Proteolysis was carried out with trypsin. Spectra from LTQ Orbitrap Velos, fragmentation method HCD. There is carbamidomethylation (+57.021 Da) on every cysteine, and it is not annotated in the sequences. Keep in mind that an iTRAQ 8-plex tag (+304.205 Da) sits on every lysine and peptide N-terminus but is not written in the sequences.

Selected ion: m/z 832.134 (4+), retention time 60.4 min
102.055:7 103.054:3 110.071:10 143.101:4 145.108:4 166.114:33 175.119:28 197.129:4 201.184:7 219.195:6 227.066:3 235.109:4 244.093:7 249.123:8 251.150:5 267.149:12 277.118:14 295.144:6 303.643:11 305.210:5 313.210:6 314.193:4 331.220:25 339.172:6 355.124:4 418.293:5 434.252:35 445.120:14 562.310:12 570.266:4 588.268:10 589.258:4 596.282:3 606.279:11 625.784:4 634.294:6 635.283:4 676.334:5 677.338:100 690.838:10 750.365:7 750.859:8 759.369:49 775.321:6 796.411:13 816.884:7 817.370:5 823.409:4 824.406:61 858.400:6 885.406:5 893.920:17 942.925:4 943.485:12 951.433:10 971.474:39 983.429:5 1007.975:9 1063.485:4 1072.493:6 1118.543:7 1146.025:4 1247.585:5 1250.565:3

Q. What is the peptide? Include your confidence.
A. EQDFFFELDAM(+15.99)DHLQSFIADCDRR
ID confidence: 99%

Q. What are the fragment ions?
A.
- immonium E, 102.055
- immonium H, 110.071
- y2^2, 166.114
- y1, 175.119
- int(SF), 235.109
- int(QD), 244.093
- int(FE-CO), 249.123
- int(HL), 251.150
- int(FF-CO), 267.149
- int(FE), 277.118
- int(FF), 295.144
- y4^2, 303.643
- cleaved tag, 305.210
- y2-H2O, 313.210
- y2-NH3, 314.193
- y2, 331.220
- b1, 434.252
- b2, 562.310
- y9^2, 570.266
- y4-H2O, 588.268
- y4-NH3, 589.258
- y4, 606.279
- y10-NH3^2, 625.784
- y10^2, 634.294
- b3, 677.338
- y11^2, 690.838
- y12-H2O^2, 750.365
- y12-NH3^2, 750.859
- y12^2, 759.369
- y6-NH3, 775.321
- a4, 796.411
- y13^2, 816.884
- b4, 824.406
- a5, 943.485
- y16-CH4SO^2, 951.433
- b5, 971.474
- y16^2, 983.429
- b6, 1118.543
- b7, 1247.585
- y10-NH3, 1250.565

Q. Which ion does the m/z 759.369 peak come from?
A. The ion y12^2 gives the peak at m/z 759.369; it corresponds to the last 12 residues (HLQSFIADCDRR), charge 2+.

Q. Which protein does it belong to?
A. RNA-binding protein Luc7-like (Luc7l2, B2RYP6, Rattus norvegicus), residues 77 to 100.

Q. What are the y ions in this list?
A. y1, y2, y4, y9, y10, y11, y12, y13 and y16.

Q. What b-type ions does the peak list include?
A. b1, b2, b3, b4, b5, b6 and b7.